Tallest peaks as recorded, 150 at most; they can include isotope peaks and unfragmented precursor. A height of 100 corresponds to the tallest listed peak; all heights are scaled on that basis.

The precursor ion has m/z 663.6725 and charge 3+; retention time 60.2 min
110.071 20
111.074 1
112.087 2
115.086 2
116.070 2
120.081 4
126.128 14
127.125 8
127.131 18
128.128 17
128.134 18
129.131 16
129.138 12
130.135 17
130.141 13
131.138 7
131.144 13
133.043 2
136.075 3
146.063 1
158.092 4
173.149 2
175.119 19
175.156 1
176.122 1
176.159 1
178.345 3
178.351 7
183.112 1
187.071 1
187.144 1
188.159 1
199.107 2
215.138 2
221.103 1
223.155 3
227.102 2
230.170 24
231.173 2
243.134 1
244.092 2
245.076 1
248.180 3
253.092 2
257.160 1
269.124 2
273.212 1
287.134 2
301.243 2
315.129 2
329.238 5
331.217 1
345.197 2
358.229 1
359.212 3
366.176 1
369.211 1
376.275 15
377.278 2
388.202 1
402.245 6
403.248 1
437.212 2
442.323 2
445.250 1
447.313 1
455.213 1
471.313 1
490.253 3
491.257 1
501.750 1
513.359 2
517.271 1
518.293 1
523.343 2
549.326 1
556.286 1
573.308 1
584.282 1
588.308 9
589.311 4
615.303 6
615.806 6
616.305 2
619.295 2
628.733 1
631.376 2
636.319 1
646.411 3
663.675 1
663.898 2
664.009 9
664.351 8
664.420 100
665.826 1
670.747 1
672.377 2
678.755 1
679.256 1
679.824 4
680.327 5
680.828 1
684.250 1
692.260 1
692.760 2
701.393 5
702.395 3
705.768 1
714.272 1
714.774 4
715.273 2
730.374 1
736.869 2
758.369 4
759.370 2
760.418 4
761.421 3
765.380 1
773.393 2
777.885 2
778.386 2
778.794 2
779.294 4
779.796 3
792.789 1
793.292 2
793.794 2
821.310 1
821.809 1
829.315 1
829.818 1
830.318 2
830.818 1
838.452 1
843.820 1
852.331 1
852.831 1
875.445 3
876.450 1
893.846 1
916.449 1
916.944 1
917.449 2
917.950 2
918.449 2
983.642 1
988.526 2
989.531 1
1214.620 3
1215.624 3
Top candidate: [TMT6plex]-EMERPELDELTLER (secure, 99%)
Chemical formula: C81[13C]4H142N21[15N]O30S; Calculated monoisotopic mass: 1988.0087 Da; Cleavages seen: 10 of 13; Protein: E3 ubiquitin-protein ligase Jade-2 (JADE2, Q9NQC1); Residues: 156-169; Measured neutral mass: 1987.996 Da; Order not shown by the fragments: P5-E6, T11-E13
Identified fragments:
  230.170 tag ion
  175.119 y_1
  128.134 reporter
  127.131 reporter
  130.135 reporter
  128.128 reporter
  129.131 reporter
  126.128 reporter
  131.144 reporter
  130.141 reporter
  129.138 reporter
  127.125 reporter
  131.138 reporter
  615.806 b_8++ isotope
  615.303 b_8++
  680.327 b_9++ isotope
  760.418 y_6
  758.369 b_4-NH3
  679.824 b_9++
  158.092 y_1-NH3
  1215.624 y_10 isotope
  359.212 b_1
  875.445 y_7
  490.253 b_2
  761.421 y_6 isotope
  1214.620 y_10
  631.376 y_5
  778.386 b_11-H2O++ isotope
  616.305 b_8++ 2nd isotope
  619.295 b_3
  231.173 tag ion isotope
  287.134 y_2-NH3
  759.370 b_4-NH3 isotope
  988.526 y_8
  777.885 b_11-H2O++
  112.087 immonium R-NH3
  388.202 b_4++
  331.217 a_1
  663.675 precursor+++
  518.293 y_4
  876.450 y_7 isotope
  176.122 y_1 isotope
  989.531 y_8 isotope
  680.828 b_9++ 2nd isotope
  455.213 internal PELD
  491.257 b_2 isotope

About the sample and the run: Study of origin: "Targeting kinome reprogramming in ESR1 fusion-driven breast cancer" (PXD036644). The study's record names Homo sapiens and Mus musculus. Sample conditions: material: patient-derived xenograft tumor; clinical group: ER-positive breast cancer; fraction: 05. Protease: trypsin. MS/MS on LTQ Orbitrap, fragmentation by HCD.